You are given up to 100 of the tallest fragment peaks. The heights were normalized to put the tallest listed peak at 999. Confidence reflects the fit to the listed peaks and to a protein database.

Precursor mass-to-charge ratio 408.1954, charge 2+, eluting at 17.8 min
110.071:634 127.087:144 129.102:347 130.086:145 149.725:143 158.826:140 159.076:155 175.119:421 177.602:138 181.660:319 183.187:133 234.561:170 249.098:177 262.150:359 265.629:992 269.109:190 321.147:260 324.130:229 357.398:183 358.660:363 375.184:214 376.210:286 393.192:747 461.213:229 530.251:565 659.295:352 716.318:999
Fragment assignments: y1 +R at 175.119; y2 +S at 262.150; y3 +M at 393.192; y4 +H at 530.251; y4^2 at 265.629; y5 +E at 659.295; y6 +G at 716.318; y6^2 at 358.660; y3-H2O at 375.184; y5-H2O^2 at 321.147; a2 at 129.102; int(HM) at 269.109; int(GEH) at 324.130; immonium H at 110.071
Sequences that fit:
1) VGEHMSR (prob. 0.99)
Modifications: none
Monoisotopic mass: 814.3756 Da
Share of listed intensity explained: 74%
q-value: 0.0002
Protein match: Polyketide synthase Pks13 (pks13, I6X8D2)
Protein positions: 1711-1717
Species: Mycobacterium tuberculosis
Observed mass: 814.376 Da
Order not shown by the fragments: none

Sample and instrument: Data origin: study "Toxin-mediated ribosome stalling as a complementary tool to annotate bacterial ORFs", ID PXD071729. Material from Mycobacterium tuberculosis H37Rv was analysed. Proteins were cut into peptides with trypsin. Tandem mass spectra were obtained on Orbitrap Eclipse.